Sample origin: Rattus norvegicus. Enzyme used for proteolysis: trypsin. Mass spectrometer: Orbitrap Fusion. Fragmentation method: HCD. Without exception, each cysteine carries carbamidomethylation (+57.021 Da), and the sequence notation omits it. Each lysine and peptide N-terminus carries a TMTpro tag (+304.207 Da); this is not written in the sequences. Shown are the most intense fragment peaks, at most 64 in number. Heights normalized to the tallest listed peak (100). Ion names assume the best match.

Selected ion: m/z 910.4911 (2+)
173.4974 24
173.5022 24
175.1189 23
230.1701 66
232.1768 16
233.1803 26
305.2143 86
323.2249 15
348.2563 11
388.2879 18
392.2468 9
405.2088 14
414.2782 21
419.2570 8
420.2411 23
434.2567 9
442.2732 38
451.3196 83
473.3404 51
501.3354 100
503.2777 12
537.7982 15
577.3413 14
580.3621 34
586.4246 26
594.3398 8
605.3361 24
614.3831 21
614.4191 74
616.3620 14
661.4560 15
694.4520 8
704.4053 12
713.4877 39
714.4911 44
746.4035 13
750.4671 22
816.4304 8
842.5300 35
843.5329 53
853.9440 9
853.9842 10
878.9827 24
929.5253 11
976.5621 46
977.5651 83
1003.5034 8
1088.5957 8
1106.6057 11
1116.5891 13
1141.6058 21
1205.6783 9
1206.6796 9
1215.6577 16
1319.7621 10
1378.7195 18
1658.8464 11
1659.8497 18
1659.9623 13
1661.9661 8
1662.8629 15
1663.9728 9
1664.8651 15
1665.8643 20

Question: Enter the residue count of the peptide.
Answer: 12 residues in total.

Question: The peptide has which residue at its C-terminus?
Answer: Residue: arginine (R).

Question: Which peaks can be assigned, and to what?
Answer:
175.12 → y1 +R
405.21 → y3 +TE
746.40 → y6 +LVE
1003.50 → y8 +QE
1116.59 → y9 +L
1215.66 → y10 +V
1378.72 → y11 +Y
442.27 → b1 +H
605.34 → b2 +Y
704.41 → b3 +V
537.80 → b6(2+) +LQE
594.34 → b7(2+) +L
414.28 → a1
577.34 → a2
305.21 → tag ion

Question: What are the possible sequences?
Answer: HYVLQELVETER
Estimated confidence: 0.90

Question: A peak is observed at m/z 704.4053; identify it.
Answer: The ion b3 accounts for m/z 704.4053: the first 3 residues (HYV), charge 1+.

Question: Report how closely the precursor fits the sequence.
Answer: The error is -6.8 ppm relative to the theoretical m/z of 910.4973.

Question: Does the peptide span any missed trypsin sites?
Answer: None were missed.